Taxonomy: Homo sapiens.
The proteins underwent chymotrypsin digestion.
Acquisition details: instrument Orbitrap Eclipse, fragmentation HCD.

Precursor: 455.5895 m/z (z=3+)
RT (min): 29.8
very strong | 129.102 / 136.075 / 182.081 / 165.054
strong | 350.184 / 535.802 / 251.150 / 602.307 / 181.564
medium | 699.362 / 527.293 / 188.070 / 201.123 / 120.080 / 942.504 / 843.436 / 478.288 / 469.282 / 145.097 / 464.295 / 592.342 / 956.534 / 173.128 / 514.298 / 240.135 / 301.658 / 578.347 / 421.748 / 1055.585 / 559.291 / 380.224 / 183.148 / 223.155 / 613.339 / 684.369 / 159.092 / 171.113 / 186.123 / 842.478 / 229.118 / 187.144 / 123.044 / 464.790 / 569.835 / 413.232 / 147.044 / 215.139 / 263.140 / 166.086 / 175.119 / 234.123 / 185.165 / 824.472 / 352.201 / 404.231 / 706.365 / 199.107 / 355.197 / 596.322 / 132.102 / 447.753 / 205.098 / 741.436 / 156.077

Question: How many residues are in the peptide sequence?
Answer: The peptide is 11 residues long.

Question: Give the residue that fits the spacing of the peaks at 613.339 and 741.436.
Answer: Gap 128.097: lysine (K), residue mass 128.095.

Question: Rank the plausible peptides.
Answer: KVNRDKTIDLY (99%)

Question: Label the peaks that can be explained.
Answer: 136.08 is immonium Y | 182.08 is y_1 | 413.23 is b_7-NH3^2+ | 421.75 is b_7^2+ | 469.28 is b_8-H2O^2+ | 478.29 is b_8^2+ | 527.29 is b_9-NH3^2+ | 535.80 is b_9^2+ | 592.34 is b_10^2+ | 596.32 is b_5-NH3 | 613.34 is b_5 | 741.44 is b_6 | 824.47 is b_7-H2O | 842.48 is b_7

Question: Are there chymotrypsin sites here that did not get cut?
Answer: 1 skipped, after L10.